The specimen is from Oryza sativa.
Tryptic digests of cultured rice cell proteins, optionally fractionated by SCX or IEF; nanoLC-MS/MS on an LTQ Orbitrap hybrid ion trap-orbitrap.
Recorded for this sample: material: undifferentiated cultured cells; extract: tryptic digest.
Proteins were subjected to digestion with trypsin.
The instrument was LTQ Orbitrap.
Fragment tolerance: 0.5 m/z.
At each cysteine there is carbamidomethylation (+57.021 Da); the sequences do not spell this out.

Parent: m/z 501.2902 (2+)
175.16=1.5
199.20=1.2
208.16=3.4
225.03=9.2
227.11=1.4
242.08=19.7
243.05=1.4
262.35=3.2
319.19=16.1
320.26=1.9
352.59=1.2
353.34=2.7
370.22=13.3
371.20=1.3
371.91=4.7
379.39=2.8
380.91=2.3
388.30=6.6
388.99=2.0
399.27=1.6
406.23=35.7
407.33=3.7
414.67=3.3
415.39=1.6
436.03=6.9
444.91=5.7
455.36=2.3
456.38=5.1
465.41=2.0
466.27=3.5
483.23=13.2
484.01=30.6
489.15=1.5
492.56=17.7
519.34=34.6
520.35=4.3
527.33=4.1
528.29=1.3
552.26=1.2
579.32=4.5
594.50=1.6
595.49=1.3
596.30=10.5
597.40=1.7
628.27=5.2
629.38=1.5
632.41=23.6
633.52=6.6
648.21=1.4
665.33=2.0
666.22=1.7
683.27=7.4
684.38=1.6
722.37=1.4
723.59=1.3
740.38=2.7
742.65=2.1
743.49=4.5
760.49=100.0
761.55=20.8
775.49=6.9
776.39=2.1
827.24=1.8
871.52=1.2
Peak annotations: 319.19 -> y3, 406.23 -> y4, 519.34 -> y5, 632.41 -> y6, 760.49 -> y7, 380.91 -> y7 2+, 444.91 -> y8 2+, 242.08 -> b2, 370.22 -> b3, 483.23 -> b4, 596.30 -> b5, 740.38 -> b7, 388.30 -> y4-H2O, 743.49 -> y7-NH3, 225.03 -> b2-NH3, 353.34 -> b3-NH3, 465.41 -> b4-H2O, 466.27 -> b4-NH3, 579.32 -> b5-NH3, 665.33 -> b6-H2O, 455.36 -> a4, 492.56 -> prec-H2O 2+, 371.20 -> b3 iso1, 407.33 -> y4 iso1, 520.35 -> y5 iso1, 597.40 -> b5 iso1, 633.52 -> y6 iso1, 761.55 -> y7 iso1
Proposed peptides:
1) LQQILSGSR (confidence 0.99)
PTMs: none | Error: -0.7 ppm | Bond coverage: 7 of 8 | Source protein: HECT-type E3 ubiquitin transferase (OsJ_35924, B9GCX0) | Location: 253-261 | Organism: Oryza sativa | Order taken from the database: S8-R9